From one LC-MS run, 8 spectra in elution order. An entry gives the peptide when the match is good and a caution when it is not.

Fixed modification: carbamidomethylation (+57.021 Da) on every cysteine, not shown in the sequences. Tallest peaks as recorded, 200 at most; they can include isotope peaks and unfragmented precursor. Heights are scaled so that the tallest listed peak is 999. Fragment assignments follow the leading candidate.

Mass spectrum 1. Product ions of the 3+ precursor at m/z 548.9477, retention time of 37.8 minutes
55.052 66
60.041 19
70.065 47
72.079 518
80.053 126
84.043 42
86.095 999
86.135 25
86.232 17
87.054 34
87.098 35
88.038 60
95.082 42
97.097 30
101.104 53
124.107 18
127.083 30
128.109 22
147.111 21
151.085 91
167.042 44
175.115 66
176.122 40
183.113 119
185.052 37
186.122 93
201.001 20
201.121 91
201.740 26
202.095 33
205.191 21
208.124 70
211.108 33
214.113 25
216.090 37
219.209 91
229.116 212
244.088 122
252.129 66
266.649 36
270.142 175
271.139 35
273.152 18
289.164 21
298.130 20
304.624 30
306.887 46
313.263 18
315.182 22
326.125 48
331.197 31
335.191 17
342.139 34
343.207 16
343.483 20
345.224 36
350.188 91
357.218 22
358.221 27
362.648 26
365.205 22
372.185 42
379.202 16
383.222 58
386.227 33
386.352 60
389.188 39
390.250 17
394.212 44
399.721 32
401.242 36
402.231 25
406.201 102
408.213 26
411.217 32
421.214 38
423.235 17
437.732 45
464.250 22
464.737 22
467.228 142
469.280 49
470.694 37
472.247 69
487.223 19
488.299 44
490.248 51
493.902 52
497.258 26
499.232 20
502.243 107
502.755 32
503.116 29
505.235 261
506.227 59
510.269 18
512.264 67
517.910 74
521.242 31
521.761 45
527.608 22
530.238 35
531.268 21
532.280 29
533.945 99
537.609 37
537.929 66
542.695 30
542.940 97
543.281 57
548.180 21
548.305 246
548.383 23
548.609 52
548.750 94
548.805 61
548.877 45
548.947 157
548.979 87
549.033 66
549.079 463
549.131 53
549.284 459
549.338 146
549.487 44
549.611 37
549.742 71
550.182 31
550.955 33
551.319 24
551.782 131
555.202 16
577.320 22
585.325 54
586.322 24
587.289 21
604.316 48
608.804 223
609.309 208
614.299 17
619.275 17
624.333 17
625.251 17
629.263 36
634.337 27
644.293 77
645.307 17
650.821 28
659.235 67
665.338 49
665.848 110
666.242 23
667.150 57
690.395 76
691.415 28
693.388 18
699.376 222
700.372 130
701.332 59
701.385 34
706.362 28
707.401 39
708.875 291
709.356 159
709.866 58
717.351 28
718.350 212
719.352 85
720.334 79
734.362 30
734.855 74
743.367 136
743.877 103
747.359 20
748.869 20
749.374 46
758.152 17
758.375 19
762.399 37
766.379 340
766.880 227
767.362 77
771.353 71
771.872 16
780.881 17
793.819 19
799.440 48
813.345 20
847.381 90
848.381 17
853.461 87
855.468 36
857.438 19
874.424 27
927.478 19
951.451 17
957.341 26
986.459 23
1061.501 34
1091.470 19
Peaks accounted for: 175.115 -> y1 +R, 289.164 -> y2 +N, 505.235 -> y4 +ES, 604.316 -> y5 +V, 718.350 -> y6 +N, 847.381 -> y7 +E, 587.289 -> y10++ +INV, 472.247 -> b4, 585.325 -> b5 +I, 699.376 -> b6 +N, 350.188 -> b6++, 399.721 -> b7++ +V, 927.478 -> b8 +E, 464.250 -> b8++, 487.223 -> y4-H2O, 701.332 -> y6-NH3, 512.264 -> b9-H2O++, 357.218 -> a3, 542.940 -> p-H2O+++, 543.281 -> p-NH3+++, 548.947 -> p+++, 72.079 -> V immonium, 84.043 -> E-H2O immonium, 86.095 -> L/I immonium, 87.054 -> N immonium, 719.352 -> y6 isotope, 848.381 -> y7 isotope
ID: [+27.9949]-RLSSINVENVESNR (confidence 0.50) / RLSS[+27.9949]INVENVESNR (confidence 0.20) / RLS[+27.9949]SINVENVESNR (confidence 0.20)

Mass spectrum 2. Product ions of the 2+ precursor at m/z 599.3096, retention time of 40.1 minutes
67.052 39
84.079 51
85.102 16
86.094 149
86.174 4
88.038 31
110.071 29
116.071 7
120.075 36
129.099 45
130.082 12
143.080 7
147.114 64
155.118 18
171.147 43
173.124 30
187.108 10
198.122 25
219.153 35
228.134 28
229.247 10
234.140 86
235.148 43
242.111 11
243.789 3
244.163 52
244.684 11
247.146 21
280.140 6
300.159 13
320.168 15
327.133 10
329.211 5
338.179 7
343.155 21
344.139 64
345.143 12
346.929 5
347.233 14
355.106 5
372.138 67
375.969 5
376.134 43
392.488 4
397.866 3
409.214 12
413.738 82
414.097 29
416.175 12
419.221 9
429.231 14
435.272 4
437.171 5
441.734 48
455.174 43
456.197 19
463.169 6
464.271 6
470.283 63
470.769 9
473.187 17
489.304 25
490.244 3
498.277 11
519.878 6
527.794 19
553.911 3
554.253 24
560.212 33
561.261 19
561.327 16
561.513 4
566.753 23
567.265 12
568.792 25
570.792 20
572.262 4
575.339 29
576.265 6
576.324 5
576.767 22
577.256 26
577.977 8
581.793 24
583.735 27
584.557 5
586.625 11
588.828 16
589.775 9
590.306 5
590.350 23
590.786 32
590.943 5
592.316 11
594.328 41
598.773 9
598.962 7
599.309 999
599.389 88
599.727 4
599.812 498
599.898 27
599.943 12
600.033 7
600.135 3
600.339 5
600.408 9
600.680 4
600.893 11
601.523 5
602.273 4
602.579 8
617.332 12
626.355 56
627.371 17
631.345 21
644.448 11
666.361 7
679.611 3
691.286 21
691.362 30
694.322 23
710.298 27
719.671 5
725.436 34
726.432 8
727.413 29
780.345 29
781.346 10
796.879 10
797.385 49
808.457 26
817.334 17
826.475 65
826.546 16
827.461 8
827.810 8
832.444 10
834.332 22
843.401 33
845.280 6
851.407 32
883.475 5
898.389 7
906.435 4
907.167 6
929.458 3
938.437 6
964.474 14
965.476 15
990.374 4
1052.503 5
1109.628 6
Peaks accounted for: 147.114 -> y1 +K, 234.140 -> y2 +S, 347.233 -> y3 +L, 489.304 -> y5 +AA, 626.355 -> y6 +H, 725.436 -> y7 +V, 826.475 -> y8 +T, 413.738 -> y8++, 470.283 -> y9++ +I, 527.794 -> y10++ +D, 372.138 -> b3 +[+27.9949]-DDI, 473.187 -> b4 +T, 572.262 -> b5 +V, 780.345 -> b7 +HA, 964.474 -> b9 +AL, 329.211 -> y3-H2O, 808.457 -> y8-H2O, 455.174 -> b4-H2O, 554.253 -> b5-H2O, 344.139 -> a3, 590.306 -> p-H2O++, 590.786 -> p-NH3++, 599.309 -> p++, 280.140 -> internal-HAA, 320.168 -> internal-TVH-H2O, 338.179 -> internal-TVH, 429.231 -> internal-DITV, 84.079 -> K-NH3 immonium, 86.094 -> L/I immonium, 88.038 -> D immonium, 110.071 -> H immonium, 345.143 -> a3 isotope, 599.812 -> p++ isotope, 781.346 -> b7 isotope, 965.476 -> b9 isotope
ID: [+27.9949]-DDITVHAALSK (confidence 0.90)
Bond coverage: 10 of 10

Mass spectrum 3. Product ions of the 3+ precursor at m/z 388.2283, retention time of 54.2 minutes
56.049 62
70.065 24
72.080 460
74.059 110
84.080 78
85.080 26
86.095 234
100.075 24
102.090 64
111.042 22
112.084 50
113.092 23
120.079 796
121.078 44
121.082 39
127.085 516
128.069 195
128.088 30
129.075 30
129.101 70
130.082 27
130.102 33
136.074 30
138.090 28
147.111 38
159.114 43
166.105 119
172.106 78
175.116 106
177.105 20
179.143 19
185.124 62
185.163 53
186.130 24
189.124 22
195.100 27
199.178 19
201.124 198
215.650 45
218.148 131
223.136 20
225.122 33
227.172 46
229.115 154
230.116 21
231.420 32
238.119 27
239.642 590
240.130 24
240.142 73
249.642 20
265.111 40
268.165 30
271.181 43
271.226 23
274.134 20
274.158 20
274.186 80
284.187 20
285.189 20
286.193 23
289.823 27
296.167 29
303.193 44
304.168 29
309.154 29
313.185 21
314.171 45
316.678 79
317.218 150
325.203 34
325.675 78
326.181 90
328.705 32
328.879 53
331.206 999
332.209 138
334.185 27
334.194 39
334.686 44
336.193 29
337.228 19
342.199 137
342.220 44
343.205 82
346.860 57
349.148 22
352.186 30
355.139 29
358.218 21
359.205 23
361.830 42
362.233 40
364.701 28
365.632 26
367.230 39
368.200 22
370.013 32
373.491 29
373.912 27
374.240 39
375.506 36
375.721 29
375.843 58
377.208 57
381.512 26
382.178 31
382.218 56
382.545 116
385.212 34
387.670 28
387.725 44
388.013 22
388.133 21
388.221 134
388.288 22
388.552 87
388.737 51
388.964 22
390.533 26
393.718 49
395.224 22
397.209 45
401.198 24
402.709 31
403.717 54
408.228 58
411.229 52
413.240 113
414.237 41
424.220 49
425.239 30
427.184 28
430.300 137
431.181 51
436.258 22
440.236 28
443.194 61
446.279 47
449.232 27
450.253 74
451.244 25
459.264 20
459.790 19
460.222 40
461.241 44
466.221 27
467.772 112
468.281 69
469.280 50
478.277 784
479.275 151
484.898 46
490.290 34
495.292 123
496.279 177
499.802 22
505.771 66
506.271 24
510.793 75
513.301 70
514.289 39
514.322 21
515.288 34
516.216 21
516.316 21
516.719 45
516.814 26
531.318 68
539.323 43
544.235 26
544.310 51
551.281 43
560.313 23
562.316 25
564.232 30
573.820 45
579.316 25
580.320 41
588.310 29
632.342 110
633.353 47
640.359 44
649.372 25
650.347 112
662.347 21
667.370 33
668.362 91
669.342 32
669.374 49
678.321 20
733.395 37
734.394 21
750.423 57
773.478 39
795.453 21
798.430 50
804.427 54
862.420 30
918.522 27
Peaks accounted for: 175.116 -> y1 +R, 274.186 -> y2 +V, 331.206 -> y3 +G, 166.105 -> y3++, 478.277 -> y4 +F, 239.642 -> y4++, 649.372 -> y5 +K[+43.0058], 750.423 -> y6 +T, 375.721 -> y6++, 411.229 -> y7++ +A, 467.772 -> y8++ +L, 229.115 -> b2 +VE, 342.199 -> b3 +L, 413.240 -> b4 +A, 514.289 -> b5 +T, 461.241 -> y4-NH3, 632.342 -> y5-NH3, 316.678 -> y5-NH3++, 733.395 -> y6-NH3, 804.427 -> y7-NH3, 459.264 -> y8-NH3++, 395.224 -> b4-H2O, 496.279 -> b5-H2O, 667.370 -> b6-H2O, 668.362 -> b6-NH3, 334.194 -> b6-H2O++, 334.686 -> b6-NH3++, 201.124 -> a2, 382.218 -> p-H2O+++, 382.545 -> p-NH3+++, 388.221 -> p+++, 314.171 -> internal-ELA, 72.080 -> V immonium, 74.059 -> T immonium, 86.095 -> L/I immonium, 120.079 -> F immonium, 121.082 -> F immonium isotope, 230.116 -> b2 isotope, 240.142 -> y4++ isotope, 332.209 -> y3 isotope, 388.552 -> p+++ isotope, 479.275 -> y4 isotope, 734.394 -> y6-NH3 isotope
ID: VELATK[+43.0058]FGVR (confidence 0.90)
Bond coverage: 8 of 9

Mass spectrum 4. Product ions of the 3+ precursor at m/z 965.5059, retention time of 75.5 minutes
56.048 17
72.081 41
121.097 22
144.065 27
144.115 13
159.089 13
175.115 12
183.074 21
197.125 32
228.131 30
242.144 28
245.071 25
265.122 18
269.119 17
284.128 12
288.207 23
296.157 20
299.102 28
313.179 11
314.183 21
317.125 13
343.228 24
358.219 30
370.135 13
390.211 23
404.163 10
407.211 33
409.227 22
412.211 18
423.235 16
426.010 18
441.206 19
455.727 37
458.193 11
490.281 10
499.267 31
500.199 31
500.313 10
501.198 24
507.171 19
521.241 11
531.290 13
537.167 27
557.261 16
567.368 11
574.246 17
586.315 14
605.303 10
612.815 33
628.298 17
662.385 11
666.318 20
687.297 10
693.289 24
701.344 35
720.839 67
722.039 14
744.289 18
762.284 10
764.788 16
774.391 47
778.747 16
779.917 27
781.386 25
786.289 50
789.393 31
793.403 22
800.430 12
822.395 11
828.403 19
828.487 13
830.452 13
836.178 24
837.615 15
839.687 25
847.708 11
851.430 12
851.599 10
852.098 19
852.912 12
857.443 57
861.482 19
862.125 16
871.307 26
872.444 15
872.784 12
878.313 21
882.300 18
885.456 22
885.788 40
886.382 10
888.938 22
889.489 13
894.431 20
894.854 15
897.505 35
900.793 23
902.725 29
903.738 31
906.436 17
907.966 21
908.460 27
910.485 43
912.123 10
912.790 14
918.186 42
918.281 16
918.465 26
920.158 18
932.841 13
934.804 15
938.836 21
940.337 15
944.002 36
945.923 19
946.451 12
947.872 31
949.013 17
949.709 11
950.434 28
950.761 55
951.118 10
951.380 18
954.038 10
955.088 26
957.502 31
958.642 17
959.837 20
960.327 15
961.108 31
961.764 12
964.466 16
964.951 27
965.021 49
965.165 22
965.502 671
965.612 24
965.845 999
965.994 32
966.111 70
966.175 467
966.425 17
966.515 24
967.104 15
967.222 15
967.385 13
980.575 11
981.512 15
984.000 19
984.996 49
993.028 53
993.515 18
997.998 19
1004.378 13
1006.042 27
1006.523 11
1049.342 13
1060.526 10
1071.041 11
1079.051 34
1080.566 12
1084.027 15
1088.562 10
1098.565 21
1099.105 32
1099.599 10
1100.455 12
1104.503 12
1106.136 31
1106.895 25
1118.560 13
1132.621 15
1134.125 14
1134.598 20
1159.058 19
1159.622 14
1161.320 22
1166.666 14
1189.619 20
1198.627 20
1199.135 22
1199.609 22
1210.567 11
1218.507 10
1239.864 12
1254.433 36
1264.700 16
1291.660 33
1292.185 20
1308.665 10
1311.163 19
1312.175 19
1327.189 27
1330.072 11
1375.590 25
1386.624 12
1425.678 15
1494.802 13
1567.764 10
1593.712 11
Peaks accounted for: 175.115 -> y1 +R, 407.211 -> y7++, 910.485 -> y8 +P, 1080.566 -> y10 +VA, 605.303 -> y11++ +E, 1308.665 -> y12 +V, 851.430 -> y15++ +IE[+21.9819]E, 1006.042 -> y18++ +PLV, 1098.565 -> y20++ +GK, 1198.627 -> y22++ +EA, 1291.660 -> y23++ +W, 1327.189 -> y24++ +A, 499.267 -> b5, 628.298 -> b6 +E, 981.512 -> b10, 907.966 -> b17++, 957.502 -> b18++ +V, 993.028 -> b19++ +A, 1189.619 -> b23++, 1311.163 -> b25++ +NE, 984.000 -> b19-H2O++, 959.837 -> p-NH3+++, 965.502 -> p+++, 72.081 -> V immonium, 159.089 -> W immonium, 908.460 -> b17++ isotope, 965.845 -> p+++ isotope, 966.175 -> p+++ 2nd isotope, 966.515 -> p+++ 3rd isotope, 1199.135 -> y22++ isotope
ID: AAVAWEAGKPLVIEEVEVAPPQANEVR with a sodium ion in place of a proton (+21.982 Da) (unlocalised) (confidence 0.40) / something else (confidence 0.60)

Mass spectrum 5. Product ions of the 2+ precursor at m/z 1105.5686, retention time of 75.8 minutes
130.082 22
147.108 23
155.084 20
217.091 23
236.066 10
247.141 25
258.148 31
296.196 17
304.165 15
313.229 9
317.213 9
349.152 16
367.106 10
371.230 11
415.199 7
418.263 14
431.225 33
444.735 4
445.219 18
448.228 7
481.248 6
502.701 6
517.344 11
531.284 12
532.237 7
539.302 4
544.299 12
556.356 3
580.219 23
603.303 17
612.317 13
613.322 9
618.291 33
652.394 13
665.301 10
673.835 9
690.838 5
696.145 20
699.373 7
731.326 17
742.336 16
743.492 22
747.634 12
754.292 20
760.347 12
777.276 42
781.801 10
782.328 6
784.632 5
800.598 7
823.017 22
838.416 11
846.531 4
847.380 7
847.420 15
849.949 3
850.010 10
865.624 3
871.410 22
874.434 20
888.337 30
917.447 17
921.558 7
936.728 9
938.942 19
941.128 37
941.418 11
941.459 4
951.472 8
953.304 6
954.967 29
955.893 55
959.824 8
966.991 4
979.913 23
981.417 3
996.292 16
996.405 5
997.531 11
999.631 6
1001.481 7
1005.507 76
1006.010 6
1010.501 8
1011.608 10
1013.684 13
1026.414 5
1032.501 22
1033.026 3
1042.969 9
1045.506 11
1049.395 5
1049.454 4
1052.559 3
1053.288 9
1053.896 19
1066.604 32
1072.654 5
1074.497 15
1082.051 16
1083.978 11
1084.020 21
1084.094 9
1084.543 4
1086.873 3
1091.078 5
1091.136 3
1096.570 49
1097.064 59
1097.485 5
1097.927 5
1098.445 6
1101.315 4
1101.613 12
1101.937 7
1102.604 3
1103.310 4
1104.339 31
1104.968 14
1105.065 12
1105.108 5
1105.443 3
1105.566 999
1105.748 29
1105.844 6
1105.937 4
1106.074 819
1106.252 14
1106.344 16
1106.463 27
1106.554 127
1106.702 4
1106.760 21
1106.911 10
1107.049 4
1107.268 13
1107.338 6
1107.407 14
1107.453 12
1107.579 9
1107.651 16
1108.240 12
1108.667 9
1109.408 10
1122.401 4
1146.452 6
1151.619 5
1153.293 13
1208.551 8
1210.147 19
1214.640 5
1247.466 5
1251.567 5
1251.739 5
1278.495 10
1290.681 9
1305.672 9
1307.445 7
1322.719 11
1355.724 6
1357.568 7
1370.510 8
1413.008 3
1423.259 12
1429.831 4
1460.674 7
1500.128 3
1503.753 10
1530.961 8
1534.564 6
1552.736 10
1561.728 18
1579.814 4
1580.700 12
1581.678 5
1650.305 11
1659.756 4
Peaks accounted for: 317.213 -> y3 +GIK, 418.263 -> y4 +T, 517.344 -> y5 +V, 743.492 -> y7 +IL, 999.631 -> y9 +QQ, 1322.719 -> y12 +ATE[+21.9819], 1579.814 -> y14 +EQ, 1005.507 -> y18++, 532.237 -> b5, 760.347 -> b7 +VE, 1580.700 -> b14, 1305.672 -> y12-NH3, 742.336 -> b7-H2O, 941.418 -> b9-H2O, 1096.570 -> p-H2O++, 1105.566 -> p++, 1006.010 -> y18++ isotope, 1097.064 -> p-H2O++ isotope
ID: EAPSFVEQATEQQILVTGIK and a sodium ion in place of a proton (+21.982 Da), position not fixed by the fragments (confidence 0.40) / something else (confidence 0.60)

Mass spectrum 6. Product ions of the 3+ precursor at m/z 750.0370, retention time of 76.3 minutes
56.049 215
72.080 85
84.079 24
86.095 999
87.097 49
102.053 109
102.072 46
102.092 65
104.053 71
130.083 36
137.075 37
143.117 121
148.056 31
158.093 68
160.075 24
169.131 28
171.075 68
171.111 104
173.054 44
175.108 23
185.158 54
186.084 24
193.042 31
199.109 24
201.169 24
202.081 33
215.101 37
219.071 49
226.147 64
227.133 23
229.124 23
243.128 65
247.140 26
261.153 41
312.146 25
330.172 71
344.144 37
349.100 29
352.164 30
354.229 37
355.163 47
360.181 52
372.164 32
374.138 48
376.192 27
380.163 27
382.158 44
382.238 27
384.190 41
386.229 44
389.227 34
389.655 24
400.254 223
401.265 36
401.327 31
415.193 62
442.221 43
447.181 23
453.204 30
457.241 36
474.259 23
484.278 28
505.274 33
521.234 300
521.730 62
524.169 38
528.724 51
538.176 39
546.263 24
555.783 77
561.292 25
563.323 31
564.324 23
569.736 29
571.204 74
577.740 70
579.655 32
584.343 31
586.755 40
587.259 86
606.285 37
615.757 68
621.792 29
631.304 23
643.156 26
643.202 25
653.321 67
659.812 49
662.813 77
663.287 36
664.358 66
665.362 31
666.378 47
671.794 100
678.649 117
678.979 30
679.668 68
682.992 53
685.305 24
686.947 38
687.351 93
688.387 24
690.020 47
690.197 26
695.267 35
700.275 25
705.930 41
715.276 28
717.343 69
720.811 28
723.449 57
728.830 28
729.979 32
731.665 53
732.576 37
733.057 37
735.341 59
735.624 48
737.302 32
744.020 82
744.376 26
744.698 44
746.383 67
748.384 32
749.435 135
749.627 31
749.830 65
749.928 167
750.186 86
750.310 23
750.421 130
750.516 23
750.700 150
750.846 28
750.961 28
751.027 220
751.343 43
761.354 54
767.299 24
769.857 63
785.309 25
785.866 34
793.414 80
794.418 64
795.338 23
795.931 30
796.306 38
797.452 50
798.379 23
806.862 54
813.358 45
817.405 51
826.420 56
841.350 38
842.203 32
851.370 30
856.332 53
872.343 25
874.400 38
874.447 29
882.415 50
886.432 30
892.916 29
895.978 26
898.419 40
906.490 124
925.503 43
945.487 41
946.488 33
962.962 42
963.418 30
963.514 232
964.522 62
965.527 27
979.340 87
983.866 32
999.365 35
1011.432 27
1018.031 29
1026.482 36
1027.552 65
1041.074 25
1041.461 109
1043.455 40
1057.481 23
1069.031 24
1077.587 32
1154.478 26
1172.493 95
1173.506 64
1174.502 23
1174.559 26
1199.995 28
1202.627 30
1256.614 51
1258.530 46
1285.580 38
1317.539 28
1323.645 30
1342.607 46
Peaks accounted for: 400.254 -> y4, 563.323 -> y5 +Y, 664.358 -> y6 +T, 793.414 -> y7 +E, 906.490 -> y8 +L, 963.514 -> y9 +G, 171.111 -> b2 +IG, 813.358 -> b7, 1041.461 -> b9 +ID, 521.234 -> b9++, 1172.493 -> b10 +M, 586.755 -> b10++, 1285.580 -> b11 +L, 1342.607 -> b12 +G, 653.321 -> y12-NH3++, 795.338 -> b7-H2O, 1154.478 -> b10-H2O, 577.740 -> b10-H2O++, 663.287 -> b12-NH3++, 143.117 -> a2, 744.020 -> p-H2O+++, 72.080 -> V immonium, 86.095 -> L/I immonium, 102.053 -> E immonium, 104.053 -> M immonium, 87.097 -> L/I immonium isotope, 564.324 -> y5 isotope, 665.362 -> y6 isotope, 794.418 -> y7 isotope, 964.522 -> y9 isotope, 965.527 -> y9 2nd isotope, 1173.506 -> b10 isotope, 1174.502 -> b10 2nd isotope
ID: IGHFDNEIDMLGLETYPGVK (confidence 0.90)
Bond coverage: 10 of 19
Cleavage: one end was not made by the enzyme

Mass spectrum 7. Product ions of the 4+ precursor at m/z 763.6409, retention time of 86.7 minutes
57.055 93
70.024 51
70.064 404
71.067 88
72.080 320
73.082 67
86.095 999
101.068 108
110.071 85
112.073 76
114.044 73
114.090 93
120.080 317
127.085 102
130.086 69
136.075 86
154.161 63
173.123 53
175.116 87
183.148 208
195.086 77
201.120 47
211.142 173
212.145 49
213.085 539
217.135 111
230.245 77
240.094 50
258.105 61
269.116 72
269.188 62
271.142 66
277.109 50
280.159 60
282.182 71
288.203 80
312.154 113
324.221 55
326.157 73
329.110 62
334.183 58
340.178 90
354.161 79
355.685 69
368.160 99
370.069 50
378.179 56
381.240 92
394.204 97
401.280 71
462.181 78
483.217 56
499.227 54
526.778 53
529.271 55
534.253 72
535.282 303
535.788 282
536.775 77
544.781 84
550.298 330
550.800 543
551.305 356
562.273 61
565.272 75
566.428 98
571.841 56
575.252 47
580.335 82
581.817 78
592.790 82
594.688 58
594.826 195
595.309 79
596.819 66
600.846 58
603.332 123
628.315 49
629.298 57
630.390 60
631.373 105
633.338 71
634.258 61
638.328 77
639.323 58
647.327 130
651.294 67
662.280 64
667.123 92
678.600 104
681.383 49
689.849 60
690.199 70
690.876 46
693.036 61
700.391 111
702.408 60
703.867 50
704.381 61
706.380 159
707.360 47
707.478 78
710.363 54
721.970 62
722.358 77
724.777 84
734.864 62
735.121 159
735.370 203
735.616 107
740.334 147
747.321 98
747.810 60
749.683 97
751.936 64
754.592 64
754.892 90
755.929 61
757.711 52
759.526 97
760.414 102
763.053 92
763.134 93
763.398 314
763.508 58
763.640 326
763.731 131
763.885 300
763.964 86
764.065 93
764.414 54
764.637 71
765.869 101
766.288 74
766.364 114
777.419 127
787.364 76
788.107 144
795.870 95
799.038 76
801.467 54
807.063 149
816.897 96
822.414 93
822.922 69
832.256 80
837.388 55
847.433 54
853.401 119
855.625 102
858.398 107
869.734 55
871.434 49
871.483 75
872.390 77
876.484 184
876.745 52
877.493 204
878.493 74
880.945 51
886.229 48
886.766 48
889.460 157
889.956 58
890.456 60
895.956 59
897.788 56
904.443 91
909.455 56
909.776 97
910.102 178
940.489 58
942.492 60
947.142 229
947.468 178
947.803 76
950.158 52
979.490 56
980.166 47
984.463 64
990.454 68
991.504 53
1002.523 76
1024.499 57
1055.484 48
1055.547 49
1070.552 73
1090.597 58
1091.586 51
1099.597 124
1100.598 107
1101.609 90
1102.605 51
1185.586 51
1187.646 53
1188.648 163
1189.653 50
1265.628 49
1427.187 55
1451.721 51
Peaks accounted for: 175.116 -> y1 +R, 710.363 -> y6, 355.685 -> y6++, 535.282 -> y9++ +PVY, 592.790 -> y10++ +D, 628.315 -> y11++ +A, 722.358 -> y13++ +ST, 765.869 -> y14++ +S, 822.414 -> y15++ +I, 895.956 -> y16++ +F, 909.455 -> y25+++, 947.142 -> y26+++ +L, 979.490 -> y27+++ +P, 734.864 -> y27++++, 211.142 -> b2 +LP, 703.867 -> b13++, 760.414 -> b14++ +I, 847.433 -> b16++ +SS, 526.778 -> y9-NH3++, 183.148 -> a2, 282.182 -> internal-PLA, 312.154 -> internal-DPV, 70.064 -> P immonium, 72.080 -> V immonium, 86.095 -> L/I immonium, 110.071 -> H immonium, 120.080 -> F immonium, 136.075 -> Y immonium, 71.067 -> P immonium isotope, 73.082 -> V immonium isotope, 212.145 -> b2 isotope, 535.788 -> y9++ isotope, 735.121 -> y27++++ isotope, 735.370 -> y27++++ 2nd isotope, 735.616 -> y27++++ 3rd isotope, 766.364 -> y14++ isotope, 822.922 -> y15++ isotope, 947.468 -> y26+++ isotope, 947.803 -> y26+++ 2nd isotope
ID: LPLAVYFHGGGFFISSTADPVYHNGLNR via the M+2 peak (confidence 0.65) / something else (confidence 0.35)

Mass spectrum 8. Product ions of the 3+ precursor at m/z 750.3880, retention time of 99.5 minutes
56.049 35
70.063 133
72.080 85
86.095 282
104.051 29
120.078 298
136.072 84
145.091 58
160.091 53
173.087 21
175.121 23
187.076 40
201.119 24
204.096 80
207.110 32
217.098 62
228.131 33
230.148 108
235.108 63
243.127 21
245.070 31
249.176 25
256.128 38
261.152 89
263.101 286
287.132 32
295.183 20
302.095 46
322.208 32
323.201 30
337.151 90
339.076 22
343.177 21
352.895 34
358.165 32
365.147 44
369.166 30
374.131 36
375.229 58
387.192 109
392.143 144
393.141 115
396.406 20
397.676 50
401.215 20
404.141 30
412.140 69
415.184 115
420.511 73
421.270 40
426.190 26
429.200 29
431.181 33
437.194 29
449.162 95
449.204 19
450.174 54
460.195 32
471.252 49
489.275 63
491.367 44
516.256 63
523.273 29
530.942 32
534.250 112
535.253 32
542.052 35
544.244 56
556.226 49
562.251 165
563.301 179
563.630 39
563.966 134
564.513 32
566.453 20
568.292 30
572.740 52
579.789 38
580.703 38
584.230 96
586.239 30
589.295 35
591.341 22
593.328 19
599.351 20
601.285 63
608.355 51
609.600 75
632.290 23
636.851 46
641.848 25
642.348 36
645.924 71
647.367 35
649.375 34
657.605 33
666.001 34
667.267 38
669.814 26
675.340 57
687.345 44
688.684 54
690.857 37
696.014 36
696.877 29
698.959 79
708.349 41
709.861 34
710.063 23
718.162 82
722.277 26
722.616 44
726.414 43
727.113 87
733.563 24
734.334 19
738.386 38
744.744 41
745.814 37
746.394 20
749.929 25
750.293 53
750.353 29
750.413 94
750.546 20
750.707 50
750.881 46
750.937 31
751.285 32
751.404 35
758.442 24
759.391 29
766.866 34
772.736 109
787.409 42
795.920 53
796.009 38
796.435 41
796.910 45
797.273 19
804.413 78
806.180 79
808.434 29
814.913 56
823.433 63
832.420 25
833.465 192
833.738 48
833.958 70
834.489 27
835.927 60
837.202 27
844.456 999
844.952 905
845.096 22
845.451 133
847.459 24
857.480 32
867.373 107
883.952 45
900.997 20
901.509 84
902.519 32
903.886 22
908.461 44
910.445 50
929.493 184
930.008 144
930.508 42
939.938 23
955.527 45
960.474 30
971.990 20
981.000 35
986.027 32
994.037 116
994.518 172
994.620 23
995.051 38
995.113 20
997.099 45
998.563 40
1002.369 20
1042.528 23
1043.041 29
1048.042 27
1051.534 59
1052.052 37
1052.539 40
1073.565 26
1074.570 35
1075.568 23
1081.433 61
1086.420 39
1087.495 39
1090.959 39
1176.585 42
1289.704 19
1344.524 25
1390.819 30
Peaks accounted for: 175.121 -> y1 +R, 375.229 -> y3 +SI, 489.275 -> y4 +N, 690.857 -> y12++, 795.920 -> y14++ +PI, 844.456 -> y15++ +P, 900.997 -> y16++ +L, 929.493 -> y17++ +G, 994.037 -> y18++ +E, 1051.534 -> y19++ +D, 263.101 -> b2 +FD, 392.143 -> b3 +E, 449.162 -> b4 +G, 562.251 -> b5 +L, 358.165 -> y6-NH3++, 738.386 -> y13-H2O++, 787.409 -> y14-NH3++, 835.927 -> y15-NH3++, 1042.528 -> y19-H2O++, 374.131 -> b3-H2O, 544.244 -> b5-H2O, 235.108 -> a2, 534.250 -> a5, 302.095 -> internal-DEG, 70.063 -> P immonium, 72.080 -> V immonium, 86.095 -> L/I immonium, 120.078 -> F immonium, 535.253 -> a5 isotope, 844.952 -> y15++ isotope, 845.451 -> y15++ 2nd isotope
ID: FDEGLPPILTALEVQDNSIR with a sodium ion in place of a proton (+21.982 Da) (unlocalised) (confidence 0.40) / something else (confidence 0.60)

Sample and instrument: The sample under study is from Morus alba. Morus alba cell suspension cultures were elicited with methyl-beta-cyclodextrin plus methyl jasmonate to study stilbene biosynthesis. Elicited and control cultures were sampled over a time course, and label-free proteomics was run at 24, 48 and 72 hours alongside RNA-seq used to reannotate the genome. The protein sample was treated with trypsin for digestion. Instrument = 6550 iFunnel Q-TOF LC/MS; fragmentation = CID.